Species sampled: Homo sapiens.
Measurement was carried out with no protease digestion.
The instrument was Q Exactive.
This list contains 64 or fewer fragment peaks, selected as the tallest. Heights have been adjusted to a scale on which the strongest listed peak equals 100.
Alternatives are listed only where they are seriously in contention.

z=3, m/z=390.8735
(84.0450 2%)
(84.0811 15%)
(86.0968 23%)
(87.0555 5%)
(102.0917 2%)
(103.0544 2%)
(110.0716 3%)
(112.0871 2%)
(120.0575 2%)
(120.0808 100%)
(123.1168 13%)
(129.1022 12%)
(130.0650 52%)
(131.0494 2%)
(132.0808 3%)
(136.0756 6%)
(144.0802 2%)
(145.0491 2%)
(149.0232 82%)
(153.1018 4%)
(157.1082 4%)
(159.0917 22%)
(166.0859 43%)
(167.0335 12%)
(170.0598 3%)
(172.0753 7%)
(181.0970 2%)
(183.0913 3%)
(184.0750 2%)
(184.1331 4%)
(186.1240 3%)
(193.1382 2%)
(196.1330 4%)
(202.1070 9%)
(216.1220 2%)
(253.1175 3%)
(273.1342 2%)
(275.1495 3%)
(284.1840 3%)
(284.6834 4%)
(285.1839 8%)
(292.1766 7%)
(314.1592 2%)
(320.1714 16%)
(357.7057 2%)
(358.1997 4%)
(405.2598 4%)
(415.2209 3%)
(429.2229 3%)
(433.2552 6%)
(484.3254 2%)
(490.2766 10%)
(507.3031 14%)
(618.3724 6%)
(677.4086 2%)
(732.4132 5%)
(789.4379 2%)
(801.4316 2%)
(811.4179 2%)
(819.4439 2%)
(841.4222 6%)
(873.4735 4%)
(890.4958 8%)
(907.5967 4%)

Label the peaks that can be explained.
y1 at 166.09; y2 at 253.12; b2 at 320.17; b3 at 433.26; b4 at 490.28; b5 at 618.37; b6 at 732.41; b6-H2O 2+ at 357.71; b6-NH3 2+ at 358.20; a2 at 292.18; a3 at 405.26; int. GK at 186.12; int. KNW at 429.22; imm(K-NH3) at 84.08; imm(L/I) at 86.10; imm(N) at 87.06; imm(R-NH3) at 112.09; imm(F) at 120.08; imm(Y) at 136.08; imm(W) at 159.09

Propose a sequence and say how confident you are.
RYLGKNWSF, probability 0.99

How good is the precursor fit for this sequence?
Using the theoretical m/z of 390.8733, one obtains an error of +0.4 ppm.